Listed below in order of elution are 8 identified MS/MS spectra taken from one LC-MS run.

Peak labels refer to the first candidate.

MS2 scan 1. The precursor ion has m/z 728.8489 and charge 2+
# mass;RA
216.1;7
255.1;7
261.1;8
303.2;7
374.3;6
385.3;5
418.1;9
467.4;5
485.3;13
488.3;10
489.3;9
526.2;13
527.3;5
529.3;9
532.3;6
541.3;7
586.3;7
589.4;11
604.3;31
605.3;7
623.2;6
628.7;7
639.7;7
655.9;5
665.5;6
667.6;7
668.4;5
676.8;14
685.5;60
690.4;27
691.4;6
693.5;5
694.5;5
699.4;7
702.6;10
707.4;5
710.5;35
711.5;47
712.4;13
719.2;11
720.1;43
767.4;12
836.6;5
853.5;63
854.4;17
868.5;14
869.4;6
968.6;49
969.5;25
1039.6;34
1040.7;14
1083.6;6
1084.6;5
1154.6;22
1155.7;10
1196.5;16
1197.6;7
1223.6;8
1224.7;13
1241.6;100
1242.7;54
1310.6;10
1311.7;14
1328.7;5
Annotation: b(2) = 216.1, y(2) = 261.1, b(3) = 303.2, y(3) = 374.3, b(4) = 418.1, y(4) = 488.3, b(5) = 489.3, b(6)-H2O = 586.3, y(5) = 589.4, b(6) = 604.3, b(6) 13C = 605.3, b(12)²⁺ = 655.9, y(12)²⁺ = 685.5, y(6) = 690.4, y(6) 13C = 691.4, prec-H2O²⁺ = 720.1, b(7) = 767.4, y(7)-NH3 = 836.6, y(7) = 853.5, y(7) 13C = 854.4, b(8) = 868.5, b(8) 13C = 869.4, y(8) = 968.6, b(9) = 969.5, y(9) = 1039.6, y(9) 13C = 1040.7, b(10) = 1083.6, b(10) 13C = 1084.6, y(10) = 1154.6, y(10) 13C = 1155.7, b(11) = 1196.5, b(11) 13C = 1197.6, y(11)-H2O = 1223.6, y(11) = 1241.6, y(11) 13C = 1242.7, b(12) = 1310.6
Shortlist:
  SKSDADYTTNLNK - very strong
Precursor mass error: -0.6 ppm; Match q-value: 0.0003; Source protein: ABC transporter guanosine-binding protein NupN (nupN, O05252); Protein's organism: Bacillus subtilis

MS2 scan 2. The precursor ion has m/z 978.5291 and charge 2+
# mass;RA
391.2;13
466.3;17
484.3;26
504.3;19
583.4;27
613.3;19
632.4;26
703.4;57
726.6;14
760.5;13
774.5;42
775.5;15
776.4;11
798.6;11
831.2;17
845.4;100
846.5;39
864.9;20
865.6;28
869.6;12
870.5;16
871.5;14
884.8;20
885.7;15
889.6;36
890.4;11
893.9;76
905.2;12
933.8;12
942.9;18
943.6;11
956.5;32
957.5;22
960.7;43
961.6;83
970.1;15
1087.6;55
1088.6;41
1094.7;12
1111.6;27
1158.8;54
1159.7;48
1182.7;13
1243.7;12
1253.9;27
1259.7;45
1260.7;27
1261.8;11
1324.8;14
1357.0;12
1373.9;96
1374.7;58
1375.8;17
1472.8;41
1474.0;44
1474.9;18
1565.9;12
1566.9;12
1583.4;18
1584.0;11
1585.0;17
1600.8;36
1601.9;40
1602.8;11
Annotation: y(3) = 391.2, b(5)-H2O = 466.3, b(5) = 484.3, y(4) = 504.3, b(6) = 583.4, y(5) = 632.4, y(6) = 703.4, y(7) = 774.5, y(7) 13C = 775.5, b(8) = 798.6, y(8) = 845.4, y(8) 13C = 846.5, y(16)²⁺ = 864.9, b(9) = 869.6, y(17)²⁺ = 893.9, y(10) = 1087.6, y(10) 13C = 1088.6, b(11)-NH3 = 1094.7, b(11) = 1111.6, y(11) = 1158.8, y(11) 13C = 1159.7, b(12) = 1182.7, b(13) = 1253.9, y(12) = 1259.7, y(12) 13C = 1260.7, b(14) = 1324.8, y(13) = 1373.9, y(13) 13C = 1374.7, y(14) = 1472.8, b(16) = 1565.9, b(16) 13C = 1566.9, y(15) = 1600.8, y(15) 13C = 1601.9
Shortlist:
  AVGKQVNTALEAAAQLSER - very strong
Precursor mass error: +0.0 ppm; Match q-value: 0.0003; Source protein: Acetoin:2,6-dichlorophenolindophenol oxidoreductase subunit beta (acoB, O34591); Protein's organism: Bacillus subtilis

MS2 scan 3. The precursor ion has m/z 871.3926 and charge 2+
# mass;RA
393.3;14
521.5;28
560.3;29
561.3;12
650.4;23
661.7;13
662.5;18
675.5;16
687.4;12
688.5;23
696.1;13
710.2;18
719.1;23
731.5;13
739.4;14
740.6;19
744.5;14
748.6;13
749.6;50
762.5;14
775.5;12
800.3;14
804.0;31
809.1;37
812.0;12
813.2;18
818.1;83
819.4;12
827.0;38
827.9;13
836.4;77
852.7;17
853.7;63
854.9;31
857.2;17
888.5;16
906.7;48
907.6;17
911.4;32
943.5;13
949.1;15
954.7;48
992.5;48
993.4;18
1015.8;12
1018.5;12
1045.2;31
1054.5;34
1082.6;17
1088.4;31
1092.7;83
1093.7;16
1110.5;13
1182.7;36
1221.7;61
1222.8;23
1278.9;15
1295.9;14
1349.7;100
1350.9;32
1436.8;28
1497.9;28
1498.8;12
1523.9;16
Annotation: y(4) = 393.3, y(6) = 521.5, b(5) = 560.3, b(5) 13C = 561.3, y(7) = 650.4, b(12)²⁺ = 675.5, b(6) = 688.5, b(13)²⁺ = 719.1, y(14)²⁺ = 749.6, b(14)²⁺ = 762.5, b(7) = 775.5, b(15)²⁺ = 827.0, y(8) = 836.4, b(8)-H2O = 888.5, b(8) = 906.7, b(8) 13C = 907.6, y(10) = 1054.5, b(9) = 1092.7, b(9) 13C = 1093.7, y(11) = 1182.7, b(10) = 1221.7, b(10) 13C = 1222.8, b(11) = 1278.9, y(12) = 1295.9, b(12) = 1349.7, b(12) 13C = 1350.9, b(13) = 1436.8, y(14) = 1497.9, y(14) 13C = 1498.8, b(14) = 1523.9
Shortlist:
  MISDLKSMWEGASSEA - very strong
Precursor mass error: +0.4 ppm; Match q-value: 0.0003; Source protein: Protein YukE (yukE, C0SP85); Protein's organism: Bacillus subtilis

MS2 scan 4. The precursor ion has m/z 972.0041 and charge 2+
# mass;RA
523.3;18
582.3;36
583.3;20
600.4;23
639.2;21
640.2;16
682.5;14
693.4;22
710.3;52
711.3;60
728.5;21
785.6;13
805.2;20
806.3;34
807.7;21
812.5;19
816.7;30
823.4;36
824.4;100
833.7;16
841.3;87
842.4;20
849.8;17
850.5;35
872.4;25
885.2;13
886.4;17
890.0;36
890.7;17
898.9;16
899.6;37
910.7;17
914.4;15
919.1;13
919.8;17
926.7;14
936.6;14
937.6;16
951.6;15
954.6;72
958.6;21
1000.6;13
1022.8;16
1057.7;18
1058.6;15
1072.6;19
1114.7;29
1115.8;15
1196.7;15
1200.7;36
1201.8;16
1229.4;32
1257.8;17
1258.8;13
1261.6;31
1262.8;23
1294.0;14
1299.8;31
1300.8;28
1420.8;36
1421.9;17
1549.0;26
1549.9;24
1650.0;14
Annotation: y(4) = 523.3, b(6) = 682.5, b(7)-NH3 = 812.5, y(7) = 872.4, y(8) = 1000.6, y(9) = 1114.7, y(9) 13C = 1115.8, b(10) = 1200.7, b(10) 13C = 1201.8, b(11) = 1257.8, b(11) 13C = 1258.8, y(10) = 1261.6, y(10) 13C = 1262.8, b(12) = 1420.8, b(12) 13C = 1421.9, b(13) = 1549.0, b(13) 13C = 1549.9, b(14) = 1650.0
Shortlist:
  ILLNEVFNKEGYQTFQ - very strong
Precursor mass error: +5.2 ppm; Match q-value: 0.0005; Source protein: Sporulation initiation phosphotransferase F (spo0F, P06628); Protein's organism: Bacillus subtilis

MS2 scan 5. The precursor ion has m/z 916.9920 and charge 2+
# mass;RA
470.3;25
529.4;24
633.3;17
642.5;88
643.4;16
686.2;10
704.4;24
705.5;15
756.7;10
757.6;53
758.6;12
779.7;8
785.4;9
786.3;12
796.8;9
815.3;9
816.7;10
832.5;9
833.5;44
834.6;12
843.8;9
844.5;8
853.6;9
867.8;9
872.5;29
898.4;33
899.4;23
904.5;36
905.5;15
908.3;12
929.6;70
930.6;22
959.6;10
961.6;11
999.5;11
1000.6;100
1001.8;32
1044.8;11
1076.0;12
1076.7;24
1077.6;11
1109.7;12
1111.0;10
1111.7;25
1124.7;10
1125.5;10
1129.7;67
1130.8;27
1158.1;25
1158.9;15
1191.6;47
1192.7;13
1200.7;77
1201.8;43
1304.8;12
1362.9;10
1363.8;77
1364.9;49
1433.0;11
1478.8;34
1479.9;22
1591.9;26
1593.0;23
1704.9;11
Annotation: b(4) = 470.3, y(5) = 529.4, b(5) = 633.3, y(6) = 642.5, y(6) 13C = 643.4, b(6) = 704.4, y(7) = 757.6, y(7) 13C = 758.6, b(7) = 833.5, b(7) 13C = 834.6, y(8) = 872.5, b(8) = 904.5, b(8) 13C = 905.5, prec-H2O²⁺ = 908.3, y(9) = 929.6, y(9) 13C = 930.6, b(9) = 961.6, y(10) = 1000.6, y(10) 13C = 1001.8, b(10) = 1076.7, b(10) 13C = 1077.6, y(11) = 1129.7, y(11) 13C = 1130.8, b(11) = 1191.6, b(11) 13C = 1192.7, y(12) = 1200.7, y(12) 13C = 1201.8, b(12) = 1304.8, y(13) = 1363.8, y(13) 13C = 1364.9, y(14) = 1478.8, y(14) 13C = 1479.9, y(15) = 1591.9, y(15) 13C = 1593.0, y(16) = 1704.9
Shortlist:
  KLLDYAEAGDN(deam)IGALLR - very strong
Precursor mass error: +0.8 ppm; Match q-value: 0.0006; Source protein: Elongation factor Tu (tuf, P33166); Protein's organism: Bacillus subtilis

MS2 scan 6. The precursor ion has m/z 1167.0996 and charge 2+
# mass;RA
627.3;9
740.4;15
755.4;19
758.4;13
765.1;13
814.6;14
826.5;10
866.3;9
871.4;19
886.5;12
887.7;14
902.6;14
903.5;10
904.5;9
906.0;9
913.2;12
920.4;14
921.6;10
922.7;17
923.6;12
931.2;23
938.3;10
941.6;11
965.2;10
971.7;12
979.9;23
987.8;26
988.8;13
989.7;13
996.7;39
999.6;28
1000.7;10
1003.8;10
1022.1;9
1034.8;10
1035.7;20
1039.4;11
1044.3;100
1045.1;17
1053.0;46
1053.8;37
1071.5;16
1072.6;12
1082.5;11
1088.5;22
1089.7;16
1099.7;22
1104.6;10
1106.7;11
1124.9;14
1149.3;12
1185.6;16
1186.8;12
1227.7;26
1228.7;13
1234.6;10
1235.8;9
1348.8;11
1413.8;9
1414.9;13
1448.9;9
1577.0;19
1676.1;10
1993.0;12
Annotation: b(7)-NH3 = 740.4, y(8)-H2O = 871.4, b(8)-H2O = 902.6, b(8) = 920.4, b(18)²⁺ = 996.7, y(19)²⁺ or b(19)²⁺ = 1053.0, b(10)-H2O = 1088.5, b(10)-H2O 13C = 1089.7, y(10) = 1099.7, b(10) = 1106.7, y(11) = 1227.7, y(11) 13C = 1228.7, b(11) = 1234.6, b(11) 13C = 1235.8, y(13) = 1413.8, y(14) = 1577.0, y(15) = 1676.1
Shortlist:
  QTEDAIVYSVKPLTDAEMLPL - very strong
Precursor mass error: -1.1 ppm; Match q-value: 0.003; Source protein: ATP synthase subunit delta (atpH, P37811); Protein's organism: Bacillus subtilis

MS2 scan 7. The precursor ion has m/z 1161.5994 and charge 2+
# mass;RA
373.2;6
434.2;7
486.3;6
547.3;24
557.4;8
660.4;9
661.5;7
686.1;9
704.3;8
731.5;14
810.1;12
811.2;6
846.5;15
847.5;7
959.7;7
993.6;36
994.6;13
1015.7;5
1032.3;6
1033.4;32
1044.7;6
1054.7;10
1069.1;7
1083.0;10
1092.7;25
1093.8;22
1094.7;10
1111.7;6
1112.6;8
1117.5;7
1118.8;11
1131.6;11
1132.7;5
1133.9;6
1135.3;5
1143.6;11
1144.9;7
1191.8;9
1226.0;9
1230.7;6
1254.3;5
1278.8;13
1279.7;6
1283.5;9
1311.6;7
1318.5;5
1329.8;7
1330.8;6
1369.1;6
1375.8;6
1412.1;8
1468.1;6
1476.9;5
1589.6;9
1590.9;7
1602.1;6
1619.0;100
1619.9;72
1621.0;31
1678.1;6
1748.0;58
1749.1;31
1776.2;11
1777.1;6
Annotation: y(3) = 434.2, y(4) = 547.3, b(6)-H2O = 557.4, y(5) = 660.4, b(7) or y(12)²⁺ = 704.3, y(6) = 731.5, y(14)²⁺ = 810.1, y(7) = 846.5, y(7) 13C = 847.5, y(17)²⁺ = 959.7, y(8) = 993.6, y(8) 13C = 994.6, y(18)²⁺ = 1033.4, b(10) = 1044.7, y(19)²⁺ = 1083.0, y(9) = 1092.7, y(9) 13C = 1093.8, b(11) = 1131.6, b(11) 13C = 1132.7, y(10) = 1191.8, b(12) = 1230.7, y(11) = 1278.8, y(11) 13C = 1279.7, b(13)-H2O = 1311.6, b(13) = 1329.8, b(13) 13C = 1330.8, b(14) = 1476.9, y(14) = 1619.0, y(14) 13C = 1619.9, y(15) = 1748.0, y(15) 13C = 1749.1
Shortlist:
  ASVFGIEPNESVVFDAILMQR - very strong
Precursor mass error: +5.0 ppm; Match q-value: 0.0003; Source protein: Large ribosomal subunit protein uL4 (rplD, P42921); Protein's organism: Bacillus subtilis

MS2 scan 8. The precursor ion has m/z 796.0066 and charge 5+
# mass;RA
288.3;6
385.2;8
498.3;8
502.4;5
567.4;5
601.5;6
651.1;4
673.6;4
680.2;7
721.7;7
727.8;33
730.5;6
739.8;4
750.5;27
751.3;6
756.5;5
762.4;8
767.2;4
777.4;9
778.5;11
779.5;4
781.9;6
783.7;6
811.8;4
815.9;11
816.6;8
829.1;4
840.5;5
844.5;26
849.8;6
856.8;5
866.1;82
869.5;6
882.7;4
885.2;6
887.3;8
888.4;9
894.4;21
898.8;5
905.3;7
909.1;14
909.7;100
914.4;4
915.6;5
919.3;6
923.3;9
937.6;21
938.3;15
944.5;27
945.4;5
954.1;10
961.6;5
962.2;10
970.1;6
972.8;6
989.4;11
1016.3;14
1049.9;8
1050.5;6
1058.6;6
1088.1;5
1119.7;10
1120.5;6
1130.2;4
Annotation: b(5)-H2O = 498.3, y(4) = 502.4, y(5) = 601.5, y(6) = 730.5, y(8) = 888.4, y(28)³⁺ = 1016.3, y(10) = 1058.6
Shortlist:
  EGTDLSIITYGAMVHESLKAADELEKDGISAEVVDLR isolated at M+1 - strong
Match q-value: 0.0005; Source protein: Pyruvate dehydrogenase E1 component subunit beta (pdhB, P21882); Protein's organism: Bacillus subtilis

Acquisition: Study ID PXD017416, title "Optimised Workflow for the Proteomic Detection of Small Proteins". Taxon: Bacillus subtilis subsp. subtilis str. 168. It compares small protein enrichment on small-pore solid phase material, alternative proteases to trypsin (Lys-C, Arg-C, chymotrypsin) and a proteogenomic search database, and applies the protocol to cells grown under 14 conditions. The protease here was trypsin. How were the ions fragmented? By CID. MS2 resolution: low (0.5 m/z tolerance).